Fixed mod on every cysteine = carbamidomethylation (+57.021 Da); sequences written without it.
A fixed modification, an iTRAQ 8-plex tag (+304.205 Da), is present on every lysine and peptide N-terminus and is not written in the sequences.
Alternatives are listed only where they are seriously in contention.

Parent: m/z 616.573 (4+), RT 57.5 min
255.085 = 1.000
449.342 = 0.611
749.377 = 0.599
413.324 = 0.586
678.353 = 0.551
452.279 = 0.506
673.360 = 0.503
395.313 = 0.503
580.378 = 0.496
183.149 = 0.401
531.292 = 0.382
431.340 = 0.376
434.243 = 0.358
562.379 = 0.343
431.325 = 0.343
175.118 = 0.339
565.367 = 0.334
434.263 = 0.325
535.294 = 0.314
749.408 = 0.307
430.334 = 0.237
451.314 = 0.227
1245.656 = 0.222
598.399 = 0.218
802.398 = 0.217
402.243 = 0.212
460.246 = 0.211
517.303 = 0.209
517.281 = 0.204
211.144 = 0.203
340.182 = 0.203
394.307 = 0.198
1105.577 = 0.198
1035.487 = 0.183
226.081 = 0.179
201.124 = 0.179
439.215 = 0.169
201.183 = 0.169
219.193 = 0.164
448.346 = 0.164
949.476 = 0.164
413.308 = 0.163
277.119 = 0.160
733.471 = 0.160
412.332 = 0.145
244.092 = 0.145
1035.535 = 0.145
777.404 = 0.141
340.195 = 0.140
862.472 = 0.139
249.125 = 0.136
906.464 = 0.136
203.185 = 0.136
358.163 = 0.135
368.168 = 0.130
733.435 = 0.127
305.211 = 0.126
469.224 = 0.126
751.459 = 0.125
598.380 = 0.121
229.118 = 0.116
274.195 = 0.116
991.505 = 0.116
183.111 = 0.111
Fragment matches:
mz,ion
175.118,y1 +R
402.243,y3 +NL
531.292,y4 +E
678.353,y5 +F
906.464,y7 +EV
1245.656,y10 +PIE
434.263,b1 +E
535.294,b2 +T
749.408,b4 +VD
862.472,b5 +L
991.505,b6 +E
1105.577,b7 +N
517.303,b2-H2O
469.224,internal PIEE
305.211,tag ion
Sequence: ETVDLENIPIEEVFENLR [confident, 99%]
Molecular formula: C102[13C]7H175N26[15N]O37
Bond coverage: 12 of 17
Another precursor seems to contribute: FIVSFFEGGVGEVR, 3+, precursor 616.33. Ions: y4 460.246, b2 565.367, y7 673.360, b4 751.459, y8 802.398

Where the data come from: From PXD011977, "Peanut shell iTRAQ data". Source species: Arachis hypogaea. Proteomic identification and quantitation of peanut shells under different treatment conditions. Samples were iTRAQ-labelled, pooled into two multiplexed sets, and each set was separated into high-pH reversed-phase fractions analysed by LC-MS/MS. Conditions of this sample: run type: fraction series; material: shell; extract: high-pH reversed-phase peptide fraction; itraq channels: mixed treatment conditions. The digesting enzyme was trypsin. Acquisition was done on TripleTOF 5600.